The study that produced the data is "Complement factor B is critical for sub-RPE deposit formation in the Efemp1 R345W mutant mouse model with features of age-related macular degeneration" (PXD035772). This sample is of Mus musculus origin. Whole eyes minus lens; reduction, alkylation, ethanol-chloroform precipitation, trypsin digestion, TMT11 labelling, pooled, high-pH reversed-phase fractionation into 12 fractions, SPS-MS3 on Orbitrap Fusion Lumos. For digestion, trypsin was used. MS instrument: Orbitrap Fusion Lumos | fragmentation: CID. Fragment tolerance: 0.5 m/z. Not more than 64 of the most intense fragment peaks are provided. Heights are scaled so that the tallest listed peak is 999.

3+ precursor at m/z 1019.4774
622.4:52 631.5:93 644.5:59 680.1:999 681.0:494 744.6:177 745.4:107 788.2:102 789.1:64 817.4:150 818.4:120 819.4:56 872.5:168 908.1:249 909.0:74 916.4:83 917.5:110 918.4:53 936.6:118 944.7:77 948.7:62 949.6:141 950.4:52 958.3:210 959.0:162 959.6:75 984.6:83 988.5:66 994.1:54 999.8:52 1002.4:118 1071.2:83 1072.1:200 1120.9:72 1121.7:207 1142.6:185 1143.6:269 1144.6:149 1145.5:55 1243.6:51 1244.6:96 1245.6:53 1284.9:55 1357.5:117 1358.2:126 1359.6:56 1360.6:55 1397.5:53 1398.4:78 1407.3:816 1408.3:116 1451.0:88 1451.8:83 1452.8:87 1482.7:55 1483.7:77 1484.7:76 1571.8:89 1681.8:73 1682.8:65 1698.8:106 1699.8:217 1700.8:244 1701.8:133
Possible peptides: {"[+229.1629]-DSSSRPETGPN[+0.9840]ESPAATPEVPTEEDAR": "80%", "something else": "20%"}
Precursor neutral mass: 3055.410 Da
Fragment ions: 680.1 b11^2 | 744.6 b12^2 | 788.2 b13^2 | 817.4 y7 | 916.4 y8 | 958.3 b17^2 | 984.6 y19^2 | 988.5 b7 | 1071.2 b19^2 | 1142.6 y10 | 1482.7 y14 | 1681.8 y16-NH3 | 1682.8 y16-NH3 iso1 | 1698.8 y16